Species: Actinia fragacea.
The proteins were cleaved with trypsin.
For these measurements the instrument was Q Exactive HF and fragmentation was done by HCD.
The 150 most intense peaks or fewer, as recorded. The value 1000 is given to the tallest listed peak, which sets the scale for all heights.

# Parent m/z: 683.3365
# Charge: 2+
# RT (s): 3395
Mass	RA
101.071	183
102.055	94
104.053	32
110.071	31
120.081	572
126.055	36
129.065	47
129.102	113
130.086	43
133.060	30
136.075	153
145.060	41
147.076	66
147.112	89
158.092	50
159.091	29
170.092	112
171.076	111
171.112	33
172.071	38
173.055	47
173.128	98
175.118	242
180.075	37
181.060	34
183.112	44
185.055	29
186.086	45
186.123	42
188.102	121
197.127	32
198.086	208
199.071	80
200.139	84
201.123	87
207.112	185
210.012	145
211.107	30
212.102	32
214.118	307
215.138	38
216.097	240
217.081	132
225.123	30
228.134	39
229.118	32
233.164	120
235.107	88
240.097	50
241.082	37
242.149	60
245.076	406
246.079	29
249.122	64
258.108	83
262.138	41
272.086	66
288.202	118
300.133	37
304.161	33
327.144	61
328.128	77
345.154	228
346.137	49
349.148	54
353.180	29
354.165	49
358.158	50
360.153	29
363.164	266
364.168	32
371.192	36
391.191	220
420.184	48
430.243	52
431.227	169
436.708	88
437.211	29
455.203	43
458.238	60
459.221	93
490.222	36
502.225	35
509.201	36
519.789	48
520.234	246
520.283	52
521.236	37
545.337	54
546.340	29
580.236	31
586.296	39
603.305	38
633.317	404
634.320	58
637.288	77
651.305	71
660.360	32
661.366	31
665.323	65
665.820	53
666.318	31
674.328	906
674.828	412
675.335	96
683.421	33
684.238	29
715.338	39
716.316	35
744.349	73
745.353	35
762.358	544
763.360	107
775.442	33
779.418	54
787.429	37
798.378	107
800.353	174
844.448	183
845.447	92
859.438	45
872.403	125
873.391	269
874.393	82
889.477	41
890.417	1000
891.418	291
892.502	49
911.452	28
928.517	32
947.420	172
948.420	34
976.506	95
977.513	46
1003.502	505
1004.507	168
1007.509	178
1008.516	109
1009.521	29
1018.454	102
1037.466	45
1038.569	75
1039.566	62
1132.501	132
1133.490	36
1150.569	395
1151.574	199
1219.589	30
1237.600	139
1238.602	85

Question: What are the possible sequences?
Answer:
1) QSFIQELESER (99%)

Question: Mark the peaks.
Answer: 175.118 (y1+), 304.161 (y2+), 391.191 (y3+), 520.234 (y4+), 633.317 (y5+), 762.358 (y6+), 890.417 (y7+), 1003.502 (y8+), 1150.569 (y9+), 1237.600 (y10+), 216.097 (b2+), 363.164 (b3+), 158.092 (y1-NH3+), 502.225 (y4-H2O+), 744.349 (y6-H2O+), 872.403 (y7-H2O+), 873.391 (y7-NH3+), 436.708 (y7-H2O++), 1219.589 (y10-H2O+), 198.086 (b2-H2O+), 199.071 (b2-NH3+), 345.154 (b3-H2O+), 346.137 (b3-NH3+), 458.238 (b4-H2O+), 459.221 (b4-NH3+), 586.296 (b5-H2O+), 715.338 (b6-H2O+), 716.316 (b6-NH3+), 101.071 (a1+), 188.102 (a2+), 674.328 (precursor-H2O++), 207.112 (internal SF-CO), 217.081 (internal ES), 235.107 (internal SF), 240.097 (internal QE-H2O), 242.149 (internal IQ), 258.108 (internal QE), 353.180 (internal IQE-H2O), 371.192 (internal IQE), 102.055 (imm(E)), 120.081 (imm(F)), 364.168 (b3+ isotope), 437.211 (y7-H2O++ isotope), 521.236 (y4+ isotope), 634.320 (y5+ isotope), 674.828 (precursor-H2O++ isotope), 675.335 (precursor-H2O++ 2nd isotope), 745.353 (y6-H2O+ isotope), 763.360 (y6+ isotope), 874.393 (y7-NH3+ isotope), 891.418 (y7+ isotope), 1004.507 (y8+ isotope), 1151.574 (y9+ isotope), 1238.602 (y10+ isotope)

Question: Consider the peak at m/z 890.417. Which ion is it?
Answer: m/z 890.417, ion y7+, the last 7 residues (QELESER), charge 1+.

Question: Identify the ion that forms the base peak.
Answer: The ion y7+ gives the peak at m/z 890.417; it corresponds to the last 7 residues (QELESER), charge 1+.

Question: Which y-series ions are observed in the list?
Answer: y1, y2, y3, y4, y5, y6, y7, y8, y9 and y10.

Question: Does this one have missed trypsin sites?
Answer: No, none.